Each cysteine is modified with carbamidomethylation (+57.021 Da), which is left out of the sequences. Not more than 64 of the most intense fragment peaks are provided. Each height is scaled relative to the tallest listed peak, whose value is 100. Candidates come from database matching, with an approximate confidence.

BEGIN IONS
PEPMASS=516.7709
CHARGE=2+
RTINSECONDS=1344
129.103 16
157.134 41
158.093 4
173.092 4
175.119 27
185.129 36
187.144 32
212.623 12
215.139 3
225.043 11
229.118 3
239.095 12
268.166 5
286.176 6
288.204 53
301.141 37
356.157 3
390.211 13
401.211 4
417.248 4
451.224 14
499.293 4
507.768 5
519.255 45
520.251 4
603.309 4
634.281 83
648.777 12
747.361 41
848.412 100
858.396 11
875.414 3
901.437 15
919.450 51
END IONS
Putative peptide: IATLDEQSR
Match probability: 99%
Formula: C42H73N13O17
Intensity explained: 74%
Bond coverage: 7 of 8
Protein match: Kinesin (BruAb1_1029, Q57DA5)
Location: 427-435
Organism: Brucella abortus
Annotated peaks:
m/z 175.119: y1
m/z 390.211: y3
m/z 519.255: y4
m/z 634.281: y5
m/z 747.361: y6
m/z 848.412: y7
m/z 919.450: y8
m/z 185.129: b2
m/z 286.176: b3
m/z 158.093: y1-NH3
m/z 901.437: y8-H2O
m/z 451.224: y8-H2O++
m/z 268.166: b3-H2O
m/z 157.134: a2
m/z 507.768: precursor-H2O++
m/z 173.092: internal AT
m/z 187.144: internal TL-CO
m/z 215.139: internal TL
m/z 229.118: internal LD

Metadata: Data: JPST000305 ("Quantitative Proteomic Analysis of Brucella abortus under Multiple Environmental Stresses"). The biological material was derived from Brucella abortus. The digesting enzyme was trypsin. Measurements were performed with Q Exactive as the instrument.